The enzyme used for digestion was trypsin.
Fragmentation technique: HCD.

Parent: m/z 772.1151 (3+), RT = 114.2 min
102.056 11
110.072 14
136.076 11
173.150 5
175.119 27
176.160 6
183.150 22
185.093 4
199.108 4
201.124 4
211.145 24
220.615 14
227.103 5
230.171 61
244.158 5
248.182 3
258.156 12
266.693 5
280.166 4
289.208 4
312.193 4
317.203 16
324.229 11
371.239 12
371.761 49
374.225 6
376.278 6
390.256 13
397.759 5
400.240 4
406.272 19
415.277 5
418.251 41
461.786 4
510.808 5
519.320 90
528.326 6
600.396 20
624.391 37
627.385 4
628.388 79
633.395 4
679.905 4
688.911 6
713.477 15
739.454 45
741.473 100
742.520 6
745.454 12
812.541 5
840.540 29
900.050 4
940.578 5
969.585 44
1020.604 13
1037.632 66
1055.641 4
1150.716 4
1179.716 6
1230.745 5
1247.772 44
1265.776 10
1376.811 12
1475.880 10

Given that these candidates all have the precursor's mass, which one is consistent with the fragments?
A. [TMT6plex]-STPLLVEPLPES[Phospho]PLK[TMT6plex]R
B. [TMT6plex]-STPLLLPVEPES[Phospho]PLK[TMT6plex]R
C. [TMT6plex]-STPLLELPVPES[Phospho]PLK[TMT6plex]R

It is A, [TMT6plex]-STPLLVEPLPES[Phospho]PLK[TMT6plex]R. In terms of matched b and y ions, the counts are 11 for A, 9 for B and 9 for C.

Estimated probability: 0.99
Peaks accounted for: 102.056: immonium E, 175.119: y1, 183.150: internal PL-CO, 199.108: internal TP, 211.145: internal PL, 227.103: internal EP, 230.171: cleaved tag, 266.693: y2^2, 289.208: a1, 312.193: internal TPL, 317.203: b1, 324.229: internal PLL, 371.761: y4^2, 390.256: a2, 400.240: b2-H2O, 406.272: y5-H3PO4^2, 418.251: b2, 519.320: y7-H3PO4^2, 600.396: a4, 624.391: y9-H3PO4^2, 628.388: b4, 688.911: y10-H3PO4^2, 713.477: a5, 739.454: p-H3PO4^3, 741.473: b5, 742.520: y4, 812.541: a6, 840.540: b6, 900.050: y14-H3PO4^2, 940.578: y6-H3PO4, 969.585: b7, 1037.632: y7-H3PO4, 1150.716: y8-H3PO4, 1179.716: b9, 1247.772: y9-H3PO4, 1376.811: y10-H3PO4, 1475.880: y11-H3PO4